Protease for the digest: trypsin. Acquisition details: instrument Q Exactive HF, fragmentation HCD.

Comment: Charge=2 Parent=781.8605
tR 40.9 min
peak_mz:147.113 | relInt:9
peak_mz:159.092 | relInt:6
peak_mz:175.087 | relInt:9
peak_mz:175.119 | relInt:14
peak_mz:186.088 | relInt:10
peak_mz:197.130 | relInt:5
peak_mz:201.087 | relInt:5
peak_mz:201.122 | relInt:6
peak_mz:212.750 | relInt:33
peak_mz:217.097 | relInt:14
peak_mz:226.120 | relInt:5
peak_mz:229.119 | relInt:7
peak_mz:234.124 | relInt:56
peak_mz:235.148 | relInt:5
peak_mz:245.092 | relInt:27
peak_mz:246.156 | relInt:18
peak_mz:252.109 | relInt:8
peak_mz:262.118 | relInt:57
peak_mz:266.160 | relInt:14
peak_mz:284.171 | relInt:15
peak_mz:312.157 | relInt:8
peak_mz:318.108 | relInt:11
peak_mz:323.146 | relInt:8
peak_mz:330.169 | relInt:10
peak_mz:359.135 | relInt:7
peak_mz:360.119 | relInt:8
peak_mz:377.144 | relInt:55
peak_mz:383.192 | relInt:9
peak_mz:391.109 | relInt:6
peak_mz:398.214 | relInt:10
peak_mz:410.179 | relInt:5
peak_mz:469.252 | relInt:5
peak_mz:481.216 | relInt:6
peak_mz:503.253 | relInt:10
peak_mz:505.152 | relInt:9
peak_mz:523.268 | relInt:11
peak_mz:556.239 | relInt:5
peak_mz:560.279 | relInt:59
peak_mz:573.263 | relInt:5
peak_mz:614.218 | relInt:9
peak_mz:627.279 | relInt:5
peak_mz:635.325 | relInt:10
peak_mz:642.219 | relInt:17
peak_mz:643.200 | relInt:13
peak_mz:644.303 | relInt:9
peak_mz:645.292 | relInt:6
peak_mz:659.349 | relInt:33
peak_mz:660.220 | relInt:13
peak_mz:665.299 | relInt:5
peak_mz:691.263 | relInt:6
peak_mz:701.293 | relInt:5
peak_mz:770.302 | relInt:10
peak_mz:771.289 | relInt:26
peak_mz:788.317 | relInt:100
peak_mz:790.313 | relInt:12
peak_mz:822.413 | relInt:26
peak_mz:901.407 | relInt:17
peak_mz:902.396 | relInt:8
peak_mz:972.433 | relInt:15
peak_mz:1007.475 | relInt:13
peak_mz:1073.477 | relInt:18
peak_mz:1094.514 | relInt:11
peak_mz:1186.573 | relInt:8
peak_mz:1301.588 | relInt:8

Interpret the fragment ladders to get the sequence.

A precursor at m/z 781.8605 with charge 2+ means a neutral mass of 1561.706 Da.

The y series goes from the C-terminus, and its starting value is water plus a proton (19.018):
y1 147.113: +128.095 = K
y2 284.171: +137.058 = H
y3 398.214: +114.043 = N
y4 469.252: +71.038 = A
y5 691.263: +222.011 = C(+119.00)
y6 788.317: +97.054 = P
y7 901.407: +113.090 = L/I
y8 972.433: +71.026 = A
y9 1073.477: +101.044 = T
y10 1186.573: +113.096 = L/I
y11 1301.588: +115.015 = D
The gap from the last y ion to the whole peptide (MH+) is 261.13, which corresponds to possibly F + N

Start at 1.007 (a proton) and follow the b series from the N-terminus:
b2 262.118: +261.111 = possibly F + N
b3 377.144: +115.026 = D

Together the steps give [gap 261.111]DLTALPC(cys)ANHK, with each open stretch written as its mass. Mass does not tell L from I, so L stands for either.

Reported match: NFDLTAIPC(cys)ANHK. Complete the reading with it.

261.111 = NF (calculated 261.111)
Peptide mass: 1561.702 Da (calculated).

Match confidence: 90%
Ions assigned: 147.11 y_1, 284.17 y_2, 398.21 y_3, 469.25 y_4, 691.26 y_5, 788.32 y_6, 901.41 y_7, 972.43 y_8, 1073.48 y_9, 1186.57 y_10, 1301.59 y_11, 262.12 b_2, 377.14 b_3, 266.16 y_2-H2O, 771.29 y_6-NH3, 245.09 b_2-NH3, 359.14 b_3-H2O, 360.12 b_3-NH3, 573.26 b_5-H2O, 644.30 b_6-H2O, 645.29 b_6-NH3, 234.12 a_2, 186.09 internal AN, 201.12 internal DL-CO, 229.12 internal DL, 252.11 internal NH, 323.15 internal ANH, 391.11 internal PC(cys)A, 505.15 internal PC(cys)AN